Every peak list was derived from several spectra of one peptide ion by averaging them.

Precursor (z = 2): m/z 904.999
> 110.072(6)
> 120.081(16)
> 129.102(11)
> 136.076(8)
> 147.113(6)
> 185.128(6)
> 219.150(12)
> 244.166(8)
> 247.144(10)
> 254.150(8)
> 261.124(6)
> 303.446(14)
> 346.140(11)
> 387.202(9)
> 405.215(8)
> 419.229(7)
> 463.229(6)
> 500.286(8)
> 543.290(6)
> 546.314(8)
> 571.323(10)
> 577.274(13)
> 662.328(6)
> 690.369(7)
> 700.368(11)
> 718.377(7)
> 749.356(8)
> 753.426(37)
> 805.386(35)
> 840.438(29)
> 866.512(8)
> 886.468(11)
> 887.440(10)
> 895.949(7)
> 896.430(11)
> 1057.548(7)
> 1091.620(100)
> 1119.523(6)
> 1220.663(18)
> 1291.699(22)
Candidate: FVGTLAEPQLPINANPK
Assignment confidence: secure
Modified residues: none | Calculated mass: 1807.9832 Da | Intensity explained: 60% | Bond coverage: 10 of 16
Peak labels: imm F = 120.08, y(1)-H2O = 129.10, y(1) = 147.11, internal-LA = 185.13, a(2) = 219.15, y(2) = 244.17, b(2) = 247.14, b(4)-H2O = 387.20, b(4) = 405.22, b(5)-H2O = 500.29, y(5) = 543.29, y(10)++ = 546.31, b(6)-H2O = 571.32, b(7)-H2O = 700.37, b(7) = 718.38, y(7) = 753.43, y(8) = 866.51, y(10) = 1091.62, y(11) = 1220.66, y(12) = 1291.70

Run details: In terms of species, the sample is from Escherichia coli. Fragmentation was carried out by HCD.